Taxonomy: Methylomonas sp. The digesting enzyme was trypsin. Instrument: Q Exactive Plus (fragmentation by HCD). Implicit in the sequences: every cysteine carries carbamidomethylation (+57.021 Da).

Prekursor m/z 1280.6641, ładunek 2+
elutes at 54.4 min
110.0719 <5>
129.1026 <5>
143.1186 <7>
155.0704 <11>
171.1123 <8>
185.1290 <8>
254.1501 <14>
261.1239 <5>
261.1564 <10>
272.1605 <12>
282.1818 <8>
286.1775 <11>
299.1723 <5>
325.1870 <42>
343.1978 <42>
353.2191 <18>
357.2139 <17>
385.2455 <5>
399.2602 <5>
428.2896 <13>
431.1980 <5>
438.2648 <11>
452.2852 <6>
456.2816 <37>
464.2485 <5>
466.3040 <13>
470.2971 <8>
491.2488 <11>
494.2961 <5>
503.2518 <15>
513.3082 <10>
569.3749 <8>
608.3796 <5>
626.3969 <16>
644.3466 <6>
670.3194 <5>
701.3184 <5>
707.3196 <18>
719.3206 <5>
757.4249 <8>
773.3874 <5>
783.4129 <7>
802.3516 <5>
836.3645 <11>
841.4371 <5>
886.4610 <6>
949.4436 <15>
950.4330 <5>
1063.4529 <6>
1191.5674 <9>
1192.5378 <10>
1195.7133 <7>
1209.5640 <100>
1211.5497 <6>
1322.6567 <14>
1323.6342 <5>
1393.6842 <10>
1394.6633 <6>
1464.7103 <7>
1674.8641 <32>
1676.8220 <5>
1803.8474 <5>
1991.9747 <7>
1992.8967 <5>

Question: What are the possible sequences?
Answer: {"AVTAILGMEPLAAIPYLESETENK": "99%"}

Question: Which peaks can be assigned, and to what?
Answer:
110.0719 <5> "?"
129.1026 <5> "y1-H2O"
143.1186 <7> "a2"
155.0704 <11> "?"
171.1123 <8> "b2"
185.1290 <8> "internal AI"
254.1501 <14> "b3-H2O"
261.1239 <5> "internal PY"
261.1564 <10> "y2"
272.1605 <12> "b3"
282.1818 <8> "internal PLA"
286.1775 <11> "internal TAI"
299.1723 <5> "?"
325.1870 <42> "b4-H2O"
343.1978 <42> "b4"
353.2191 <18> "internal PLAA"
357.2139 <17> "?"
385.2455 <5> "internal VTAI"
399.2602 <5> "internal TAIL"
428.2896 <13> "a5"
431.1980 <5> "internal LGME"
438.2648 <11> "b5-H2O"
452.2852 <6> "?"
456.2816 <37> "b5"
464.2485 <5> "?"
466.3040 <13> "internal PLAAI"
470.2971 <8> "?"
491.2488 <11> "y4"
494.2961 <5> "?"
503.2518 <15> "internal PYLE"
513.3082 <10> "?"
569.3749 <8> "b6"
608.3796 <5> "b7-H2O"
626.3969 <16> "b7"
644.3466 <6> "?"
670.3194 <5> "?"
701.3184 <5> "?"
707.3196 <18> "y6"
719.3206 <5> "internal PYLESE"
757.4249 <8> "b8"
773.3874 <5> "?"
783.4129 <7> "?"
802.3516 <5> "?"
836.3645 <11> "y7"
841.4371 <5> "?"
886.4610 <6> "b9"
949.4436 <15> "y8"
950.4330 <5> "?"
1063.4529 <6> "?"
1191.5674 <9> "y10-H2O"
1192.5378 <10> "y10-NH3"
1195.7133 <7> "?"
1209.5640 <100> "y10"
1211.5497 <6> "?"
1322.6567 <14> "y11"
1323.6342 <5> "?"
1393.6842 <10> "y12"
1394.6633 <6> "?"
1464.7103 <7> "y13"
1674.8641 <32> "y15"
1676.8220 <5> "?"
1803.8474 <5> "?"
1991.9747 <7> "y18"
1992.8967 <5> "?"